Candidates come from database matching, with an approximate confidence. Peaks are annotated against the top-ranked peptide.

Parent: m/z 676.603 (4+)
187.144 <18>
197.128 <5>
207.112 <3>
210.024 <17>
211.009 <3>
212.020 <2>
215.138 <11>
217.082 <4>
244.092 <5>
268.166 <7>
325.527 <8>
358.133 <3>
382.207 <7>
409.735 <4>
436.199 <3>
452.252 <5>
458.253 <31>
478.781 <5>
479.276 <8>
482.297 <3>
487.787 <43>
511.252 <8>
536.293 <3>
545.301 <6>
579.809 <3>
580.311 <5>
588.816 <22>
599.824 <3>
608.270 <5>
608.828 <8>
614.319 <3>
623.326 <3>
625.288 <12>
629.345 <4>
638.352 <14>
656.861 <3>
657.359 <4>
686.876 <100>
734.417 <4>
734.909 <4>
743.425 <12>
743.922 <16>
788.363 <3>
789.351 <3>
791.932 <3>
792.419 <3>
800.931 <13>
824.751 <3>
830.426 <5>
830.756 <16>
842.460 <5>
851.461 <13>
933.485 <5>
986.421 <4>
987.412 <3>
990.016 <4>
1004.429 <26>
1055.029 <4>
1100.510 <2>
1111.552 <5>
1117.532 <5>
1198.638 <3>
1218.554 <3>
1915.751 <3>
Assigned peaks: y8^2 487.787; y8^3 325.527; y9^2 +N(deam) 545.301; y10^2 +S 588.816; y11^2 +V 638.352; y12^2 +P 686.876; y12^3 458.253; y13^2 +I 743.425; y14^2 +D 800.931; y15^2 +T 851.461; y17^2 +NY 990.016; y19^2 +NE 1111.552; y22^3 +PAV 830.426; b2 +LT 215.138; b5 +PAV 482.297; b11 1218.554; y8-18^2 478.781; y8-17^2 479.276; y9-18^2 536.293; y10-18^2 579.809; y10-17^2 580.311; y11-18^2 629.345; y13-18^2 734.417; y13-17^2 734.909; y14-18^2 791.932; y14-17^2 792.419; y15-18^2 842.460; b2-18 197.128; a2 187.144; internal-TD 217.082; internal-NE 244.092; internal-PAV 268.166; internal-NEN 358.133; internal-PAVN 382.207; internal-PAVNE 511.252; y13^2 13C 743.922; y22^3 13C 830.756
Best match: LTPAVNENYTDIPVSN(deam)MRATIARR
Assignment confidence: 0.90
Modifications: deamidation on N16 | Calculated monoisotopic mass: 2702.3810 Da | Explained intensity: 75% | Neutral mass: 2702.383 Da

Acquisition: Organisms in this study: Leishmania tarentolae and Trypanosoma cruzi cruzi. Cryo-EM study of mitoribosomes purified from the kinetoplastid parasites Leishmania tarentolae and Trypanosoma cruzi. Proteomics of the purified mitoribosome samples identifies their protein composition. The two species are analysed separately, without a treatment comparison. The proteins were cleaved with trypsin. Spectrometer: Q Exactive.